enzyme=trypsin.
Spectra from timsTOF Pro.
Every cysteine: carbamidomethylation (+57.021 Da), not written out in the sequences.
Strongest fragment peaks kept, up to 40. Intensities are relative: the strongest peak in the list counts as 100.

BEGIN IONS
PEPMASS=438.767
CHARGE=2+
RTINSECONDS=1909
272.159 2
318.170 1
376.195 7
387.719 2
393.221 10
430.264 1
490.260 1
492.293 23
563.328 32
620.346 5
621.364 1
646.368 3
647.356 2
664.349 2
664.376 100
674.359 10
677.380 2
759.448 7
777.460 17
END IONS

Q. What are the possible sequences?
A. VLTAVFAR
ID confidence: confident

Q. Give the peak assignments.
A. 393.22 y3 | 492.29 y4 | 563.33 y5 | 664.38 y6 | 777.46 y7 | 376.20 y3-NH3 | 646.37 y6-H2O | 647.36 y6-NH3 | 759.45 y7-H2O | 272.16 internal TAV

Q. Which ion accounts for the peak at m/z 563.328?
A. Peak at m/z 563.328, assigned y5: the last 5 residues (AVFAR), charge 1+.

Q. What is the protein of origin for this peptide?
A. Hypoxanthine-guanine phosphoribosyltransferase (CCNA_02297, A0A0H3CA25), residues 142 to 149.

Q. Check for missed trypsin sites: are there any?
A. No, none.